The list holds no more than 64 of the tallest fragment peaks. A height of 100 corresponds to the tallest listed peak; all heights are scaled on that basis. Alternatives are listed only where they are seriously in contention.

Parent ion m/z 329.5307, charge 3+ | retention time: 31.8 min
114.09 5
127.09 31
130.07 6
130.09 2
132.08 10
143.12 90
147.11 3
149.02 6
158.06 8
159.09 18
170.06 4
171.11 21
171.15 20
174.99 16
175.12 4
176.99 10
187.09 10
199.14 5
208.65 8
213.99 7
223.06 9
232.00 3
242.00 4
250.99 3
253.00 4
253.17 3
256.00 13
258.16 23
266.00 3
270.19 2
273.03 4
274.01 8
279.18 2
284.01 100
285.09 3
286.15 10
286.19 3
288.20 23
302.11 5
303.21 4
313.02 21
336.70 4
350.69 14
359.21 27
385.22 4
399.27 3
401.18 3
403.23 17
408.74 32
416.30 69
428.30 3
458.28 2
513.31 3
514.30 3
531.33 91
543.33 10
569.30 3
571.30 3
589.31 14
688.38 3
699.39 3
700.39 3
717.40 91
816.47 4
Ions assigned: 147.11: y1 +K | 303.21: y2 +R | 416.30: y3 +L | 208.65: y3++ | 531.33: y4 +D | 717.40: y5 +W | 359.21: y5++ | 816.47: y6 +V | 408.74: y6++ | 458.28: y7++ +V | 171.11: b2 +AV | 130.09: y1-NH3 | 286.19: y2-NH3 | 399.27: y3-NH3 | 513.31: y4-H2O | 514.30: y4-NH3 | 699.39: y5-H2O | 350.69: y5-NH3++ | 143.12: a2 | 171.15: int. VV-CO | 199.14: int. VV | 258.16: int. VW-CO | 270.19: int. LR | 286.15: int. VW | 302.11: int. WD | 385.22: int. VVW | 401.18: int. VWD | 571.30: int. WDLR | 159.09: immonium W
Best match: AVVWDLRK
Match probability: 0.99
Matched intensity: 60% | Bond coverage: 7 of 7 | Order not shown by the fragments: none

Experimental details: The specimen is from Homo sapiens. The enzyme used for digestion was trypsin. Tandem mass spectra were obtained by HCD.